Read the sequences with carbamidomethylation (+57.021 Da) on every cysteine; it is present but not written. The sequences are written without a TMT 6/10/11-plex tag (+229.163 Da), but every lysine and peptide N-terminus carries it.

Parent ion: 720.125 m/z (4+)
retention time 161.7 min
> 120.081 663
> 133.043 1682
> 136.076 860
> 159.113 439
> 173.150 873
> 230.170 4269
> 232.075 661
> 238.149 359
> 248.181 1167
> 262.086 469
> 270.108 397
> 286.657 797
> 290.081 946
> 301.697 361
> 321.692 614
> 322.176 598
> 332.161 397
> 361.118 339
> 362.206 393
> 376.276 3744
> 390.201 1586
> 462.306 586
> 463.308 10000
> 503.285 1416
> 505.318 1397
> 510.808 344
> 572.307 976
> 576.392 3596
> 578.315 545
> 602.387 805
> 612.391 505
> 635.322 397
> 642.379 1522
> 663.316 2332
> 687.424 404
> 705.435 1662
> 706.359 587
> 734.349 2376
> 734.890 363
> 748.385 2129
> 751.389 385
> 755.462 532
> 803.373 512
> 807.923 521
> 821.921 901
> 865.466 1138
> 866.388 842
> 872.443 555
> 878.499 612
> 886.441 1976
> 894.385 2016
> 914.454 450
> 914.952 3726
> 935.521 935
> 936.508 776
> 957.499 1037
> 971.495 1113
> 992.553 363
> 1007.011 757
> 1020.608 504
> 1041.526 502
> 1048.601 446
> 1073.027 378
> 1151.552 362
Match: CLCACPFKFEGIACEISK
Match confidence: near certain
Could also be: n/a
Modifications: only the fixed ones
Matched intensity: 75%
Bond coverage: 15 of 17
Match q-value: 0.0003
Measured neutral mass: 2876.471 Da
Annotated peaks: 463.308 [y2], 230.170 [whole tag], 376.276 [y1], 914.952 [b11++], 576.392 [y3], 734.349 [b4], 663.316 [b3], 748.385 [b8++], 894.385 [b5], 886.441 [b10++], 133.043 [immonium C(cam)], 705.435 [y4], 390.201 [b1], 503.285 [b2], 865.466 [y5], 971.495 [b12++], 290.081 [internal CE], 935.521 [y12-NH3++], 821.921 [b9++], 866.388 [a5], 602.387 [internal PFK], 936.508 [y6], 1007.011 [b13++], 120.081 [immonium F], 232.075 [internal CA], 878.499 [internal PFKFE], 706.359 [a4], 262.086 [internal CE-CO], 687.424 [y4-H2O], 635.322 [a3], 362.206 [a1], 992.553 [y13++], 1151.552 [b15++], 361.118 [internal ACE]

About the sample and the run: Species of origin: Homo sapiens. Sample conditions: material: lung tissue; clinical group: never-smoker lung adenocarcinoma without EGFR or ALK alteration; extract: tryptic peptides, high-pH reversed-phase fraction, global proteome; fraction: 15. Enzymatic digestion was performed using trypsin. Fragment spectra were generated by HCD and measured on Q Exactive.